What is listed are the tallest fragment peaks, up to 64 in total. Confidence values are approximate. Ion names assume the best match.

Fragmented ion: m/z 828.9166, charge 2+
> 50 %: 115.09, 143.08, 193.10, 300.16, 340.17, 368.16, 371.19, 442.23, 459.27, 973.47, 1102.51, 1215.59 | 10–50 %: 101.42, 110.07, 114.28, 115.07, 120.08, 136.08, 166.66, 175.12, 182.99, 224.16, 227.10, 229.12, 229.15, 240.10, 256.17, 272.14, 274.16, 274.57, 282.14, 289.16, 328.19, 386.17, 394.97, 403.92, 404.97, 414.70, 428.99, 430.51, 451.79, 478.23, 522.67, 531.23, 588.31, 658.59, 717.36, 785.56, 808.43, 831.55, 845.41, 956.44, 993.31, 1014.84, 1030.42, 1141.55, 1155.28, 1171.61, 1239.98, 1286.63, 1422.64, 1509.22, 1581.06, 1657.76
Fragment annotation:
175.12: y1 +R
289.16: y2 +N
459.27: y4 +GI
588.31: y5 +E
717.36: y6 +E
845.41: y7 +Q
973.47: y8 +Q
1102.51: y9 +E
1215.59: y10 +L
1286.63: y11 +A
143.08: b1 +(carb)-V
256.17: b2 +L
371.19: b3 +D
442.23: b4 +A
272.14: y2-NH3
414.70: y7-NH3^2
956.44: y8-NH3
478.23: y8-H2O^2
115.09: a1
229.12: internal LD
300.16: internal LDA
386.17: internal EQQ
Sequence: (carb)-VLDALEQQEEGINR
Confidence in the match: 0.99
Modified residues: carbamylation on the N-terminus
Elemental formula: C68H113N21O27
Precursor error: +4.3 ppm
Intensity explained: 53%
Taxon: Homo sapiens
Precursor neutral mass: 1655.819 Da

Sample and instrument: Biological source: Homo sapiens. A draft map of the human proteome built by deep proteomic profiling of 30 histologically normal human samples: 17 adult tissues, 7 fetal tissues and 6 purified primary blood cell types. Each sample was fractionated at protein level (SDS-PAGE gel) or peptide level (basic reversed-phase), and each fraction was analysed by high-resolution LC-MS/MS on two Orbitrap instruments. Recorded for this sample: clinical group: histologically normal; time: adult; material: lung; extract: basic reversed-phase peptide fractionation; method: basic reversed-phase fractionation, LTQ Orbitrap Velos; fraction: 16. Peptide fragmentation: HCD.